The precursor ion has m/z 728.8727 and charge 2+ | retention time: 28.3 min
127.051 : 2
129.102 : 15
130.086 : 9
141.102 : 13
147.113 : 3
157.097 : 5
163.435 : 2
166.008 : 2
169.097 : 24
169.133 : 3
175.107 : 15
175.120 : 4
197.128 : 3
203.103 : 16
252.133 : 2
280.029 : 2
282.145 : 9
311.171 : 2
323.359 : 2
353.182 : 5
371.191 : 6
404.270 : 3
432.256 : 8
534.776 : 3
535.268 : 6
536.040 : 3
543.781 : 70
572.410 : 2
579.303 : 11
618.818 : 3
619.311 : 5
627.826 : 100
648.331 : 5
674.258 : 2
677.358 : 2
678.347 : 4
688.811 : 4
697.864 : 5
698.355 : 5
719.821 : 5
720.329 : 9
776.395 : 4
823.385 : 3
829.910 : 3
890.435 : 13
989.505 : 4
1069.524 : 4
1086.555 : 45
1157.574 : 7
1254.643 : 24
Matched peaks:
mz,ion
147.113,y1 +K
432.256,y3 +RE
648.331,y5 +TD
776.395,y6 +Q
890.435,y7 +N
989.505,y8 +V
1086.555,y9 +P
543.781,y9²⁺
579.303,y10²⁺ +A
1254.643,y11 +P
627.826,y11²⁺
678.347,y12²⁺ +T
203.103,b2 +TT
371.191,b4 +PA
129.102,y1-H2O
130.086,y1-NH3
1069.524,y9-NH3
534.776,y9-H2O²⁺
535.268,y9-NH3²⁺
618.818,y11-H2O²⁺
619.311,y11-NH3²⁺
282.145,b3-H2O
353.182,b4-H2O
175.107,a2
141.102,int PA-CO
169.097,int PA
169.133,int PV-CO
197.128,int PV
311.171,int PVN
Putative peptide: TTPAPVNQTDREK - very high
Calculated mass: 1455.7318 Da; Backbone bonds with an ion: 10 of 12; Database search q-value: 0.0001; Protein match: Neuron navigator 1 (NAV1, Q8NEY1); Measured neutral mass: 1455.731 Da; Residues the ladder does not order: T9-D10, R11-E12

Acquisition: Organisms in this study: Homo sapiens and Mus musculus. Enzyme: trypsin. Recorded on Q Exactive.